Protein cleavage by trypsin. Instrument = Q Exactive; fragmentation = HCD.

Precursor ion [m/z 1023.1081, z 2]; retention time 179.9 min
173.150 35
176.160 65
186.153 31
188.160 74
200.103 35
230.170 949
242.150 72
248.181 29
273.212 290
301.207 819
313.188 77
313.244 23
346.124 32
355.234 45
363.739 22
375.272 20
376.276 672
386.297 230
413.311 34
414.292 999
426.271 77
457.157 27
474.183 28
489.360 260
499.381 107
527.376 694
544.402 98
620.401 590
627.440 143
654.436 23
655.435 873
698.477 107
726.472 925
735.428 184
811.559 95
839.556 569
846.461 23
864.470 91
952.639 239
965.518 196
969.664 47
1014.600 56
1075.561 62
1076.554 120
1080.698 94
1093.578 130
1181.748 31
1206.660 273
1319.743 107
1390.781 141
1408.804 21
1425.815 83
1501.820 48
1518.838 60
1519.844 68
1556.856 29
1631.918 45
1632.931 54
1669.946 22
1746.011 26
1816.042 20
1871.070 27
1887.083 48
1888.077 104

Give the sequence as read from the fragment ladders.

Neutral precursor mass: 2044.202 Da, from m/z 1023.1081 at charge 2+.

y series (read from the C-terminus; start 19.018, water plus a proton):
y1 376.276: +357.258 = K(+229.16)
y2 489.360: +113.084 = L/I
y3 620.401: +131.041 = M
y4 735.428: +115.027 = D
y5 864.470: +129.042 = E
y6 965.518: +101.048 = T
y7 1093.578: +128.060 = Q
y8 1206.660: +113.082 = L/I
y9 1319.743: +113.083 = L/I
y10 1390.781: +71.038 = A
y11 1518.838: +128.057 = Q
y12 1631.918: +113.080 = L/I
End of the y ladder to MH+: 413.29 = a gap that fits A + L/I, after taking off the terminal +229.16 (order open)

b ladder as read from the N-terminus, with a proton (1.007) as the base:
b1 301.207: +300.200 = A with the terminal +229.16
b2 414.292: +113.085 = L/I
b3 527.376: +113.084 = L/I
b4 655.435: +128.059 = Q
b5 726.472: +71.037 = A
b6 839.556: +113.084 = L/I
b7 952.639: +113.083 = L/I
b8 1080.698: +128.059 = Q
b9 1181.748: +101.050 = T
b11 1425.815: +244.067 = a gap that fits D + E (order open)
b12 1556.856: +131.041 = M
b13 1669.946: +113.090 = L/I
The whole peptide (MH+ - H2O) lies 357.25 above the last b ion, matching K(+229.16)

Matched to [TMT6plex]-ALLQAILQTEDMLK[TMT6plex], 2044.201 Da calc. The ladders do not distinguish L from I.

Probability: 99%
Labelled peaks:
mz,ion
200.103,QA internal
230.170,cleaved tag
242.150,LQ internal
273.212,a1
301.207,b1
313.188,LQA internal
346.124,TED internal
355.234,LLQ internal
376.276,y1
386.297,a2
414.292,b2
426.271,LLQA internal
474.183,QTED internal
489.360,y2
499.381,a3
527.376,b3
620.401,y3
627.440,a4
655.435,b4
698.477,a5
726.472,b5
735.428,y4
811.559,a6
839.556,b6
846.461,y5-H2O
864.470,y5
952.639,b7
965.518,y6
1014.600,precursor-NH3++
1075.561,y7-H2O
1076.554,y7-NH3
1080.698,b8
1093.578,y7
1181.748,b9
1206.660,y8
1319.743,y9
1390.781,y10
1425.815,b11
1501.820,y11-NH3
1518.838,y11
1519.844,y11 iso1
1556.856,b12
1631.918,y12
1632.931,y12 iso1
1669.946,b13